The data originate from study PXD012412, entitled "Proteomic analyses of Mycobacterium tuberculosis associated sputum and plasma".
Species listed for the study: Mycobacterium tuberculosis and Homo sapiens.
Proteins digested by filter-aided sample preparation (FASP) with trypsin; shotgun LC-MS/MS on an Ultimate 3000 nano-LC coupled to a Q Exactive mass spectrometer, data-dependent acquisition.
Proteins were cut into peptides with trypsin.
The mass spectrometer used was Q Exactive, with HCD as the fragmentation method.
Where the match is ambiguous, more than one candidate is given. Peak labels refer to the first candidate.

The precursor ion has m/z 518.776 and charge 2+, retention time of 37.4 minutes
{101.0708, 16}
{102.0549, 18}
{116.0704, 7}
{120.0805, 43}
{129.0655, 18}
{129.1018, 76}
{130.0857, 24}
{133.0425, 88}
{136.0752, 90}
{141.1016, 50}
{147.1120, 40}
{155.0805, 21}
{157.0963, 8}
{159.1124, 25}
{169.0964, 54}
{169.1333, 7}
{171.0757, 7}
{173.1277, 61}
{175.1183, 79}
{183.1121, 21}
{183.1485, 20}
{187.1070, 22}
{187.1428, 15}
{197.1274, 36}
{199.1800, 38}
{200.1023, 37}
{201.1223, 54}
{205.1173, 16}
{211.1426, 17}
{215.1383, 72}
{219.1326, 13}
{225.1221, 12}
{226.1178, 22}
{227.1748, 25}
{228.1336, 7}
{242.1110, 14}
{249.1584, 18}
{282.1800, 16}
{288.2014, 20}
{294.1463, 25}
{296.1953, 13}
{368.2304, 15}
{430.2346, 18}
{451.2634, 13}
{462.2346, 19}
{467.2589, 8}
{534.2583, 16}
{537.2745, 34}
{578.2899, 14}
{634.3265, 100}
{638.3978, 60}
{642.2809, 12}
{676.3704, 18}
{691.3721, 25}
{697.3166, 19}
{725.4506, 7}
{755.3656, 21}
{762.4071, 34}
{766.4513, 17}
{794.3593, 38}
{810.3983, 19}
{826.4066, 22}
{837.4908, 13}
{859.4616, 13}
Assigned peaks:
y(1)-H2O+: 129.10
y(1)-NH3+: 130.09
Y immonium: 136.08
y(1)+: 147.11
a(2)+: 183.15
b(2)+: 211.14
b(3)+: 282.18
y(2)+: 294.15
y(8)-CH4SO++: 430.23
y(8)++: 462.23
y(5)-CH4SO+: 578.29
y(5)+: 642.28
y(6)-CH4SO+: 691.37
y(6)+: 755.37
y(7)-CH4SO+: 762.41
y(7)+: 826.41
y(8)-CH4SO+: 859.46
Peptide: IPALNAYM[+15.9949]K
Certainty: 0.99
Explained intensity: 27% | Cleavages seen: 6 of 8 | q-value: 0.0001 | Protein: Neutrophil cytosol factor 4 (NCF4, Q15080) | Residues: 106-114 | Species: Homo sapiens | Neutral mass: 1035.537 Da | Order taken from the database: N5-Y7